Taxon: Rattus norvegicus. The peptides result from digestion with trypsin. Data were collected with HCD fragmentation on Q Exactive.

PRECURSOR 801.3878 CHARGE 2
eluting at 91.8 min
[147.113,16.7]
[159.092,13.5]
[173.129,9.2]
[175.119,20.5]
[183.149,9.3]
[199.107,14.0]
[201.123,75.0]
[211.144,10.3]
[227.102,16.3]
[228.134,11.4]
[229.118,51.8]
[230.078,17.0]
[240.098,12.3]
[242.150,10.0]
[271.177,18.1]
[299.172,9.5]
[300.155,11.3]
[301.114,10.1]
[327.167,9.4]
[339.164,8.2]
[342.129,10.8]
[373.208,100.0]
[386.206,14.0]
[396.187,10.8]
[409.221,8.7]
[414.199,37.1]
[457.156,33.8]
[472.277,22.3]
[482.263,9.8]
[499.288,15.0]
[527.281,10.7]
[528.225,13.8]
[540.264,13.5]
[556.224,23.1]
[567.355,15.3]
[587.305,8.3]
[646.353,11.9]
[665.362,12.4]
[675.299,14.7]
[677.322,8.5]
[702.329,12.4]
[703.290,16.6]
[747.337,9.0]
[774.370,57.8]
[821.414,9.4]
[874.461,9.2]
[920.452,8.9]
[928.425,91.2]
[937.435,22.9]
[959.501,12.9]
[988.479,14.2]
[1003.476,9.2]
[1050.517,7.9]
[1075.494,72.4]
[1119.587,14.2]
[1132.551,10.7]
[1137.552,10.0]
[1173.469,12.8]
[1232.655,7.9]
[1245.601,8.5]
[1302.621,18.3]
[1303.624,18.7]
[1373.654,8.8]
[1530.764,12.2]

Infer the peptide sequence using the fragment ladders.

The precursor ion at m/z 801.3878 carries charge 2+, so its neutral mass is 1600.761 Da.

y series from the C-terminal end, starting value H2O + H+ (19.018):
y1 147.113: +128.095 = K
y3 373.208: +226.095 = possibly E + P (order not shown)
y4 472.277: +99.069 = V
y5 587.305: +115.028 = D
y6 702.329: +115.024 = D
y8 928.425: +226.096 = possibly E + P (order not shown)
y9 1075.494: +147.069 = F
y11 1245.601: +170.107 = possibly A + V, or G + L/I (order not shown)
y12 1302.621: +57.020 = G
y13 1373.654: +71.033 = A
Gap between the last y ion and the whole peptide (MH+): 228.11 = possibly D + L/I, or E + V (order not shown)

Beginning at a proton (1.007), read the b ions from the N-terminus:
b2 229.118: +228.111 = possibly D + L/I, or E + V, or M + P (order not shown)
b3 300.155: +71.037 = A
b? 414.199: +114.044 = maybe N, or G + G
b? 527.281: +113.082 = L/I

Across the two ladders, b 414.199 to the complement of y 1245.601: 57.02 = G

The steps fix (228.111 Da)AGGLF(226.096 Da)DDV(226.095 Da)K, where a mass stands for residues that they leave open. I and L are not distinguished.

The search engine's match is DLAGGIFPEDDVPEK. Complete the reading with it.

Gap 228.111 -> DL (228.111)
Gap 226.096 -> PE (226.095)
Gap 226.095 -> PE (226.095)
The whole peptide comes to 1600.762 Da, against 1600.761 measured.

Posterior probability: 99%
Matched peaks: 147.11 -> y1; 373.21 -> y3; 472.28 -> y4; 587.31 -> y5; 702.33 -> y6; 928.43 -> y8; 1075.49 -> y9; 1245.60 -> y11; 1302.62 -> y12; 1373.65 -> y13; 229.12 -> b2; 300.16 -> b3; 414.20 -> b5; 527.28 -> b6; 339.16 -> b4-H2O; 396.19 -> b5-H2O; 201.12 -> a2; 386.21 -> a5; 499.29 -> a6; 199.11 -> internal PE-CO; 227.10 -> internal PE; 228.13 -> internal GGI; 242.15 -> internal LAG; 299.17 -> internal LAGG; 342.13 -> internal PED; 457.16 -> internal PEDD; 556.22 -> internal PEDDV; 1303.62 -> y12 isotope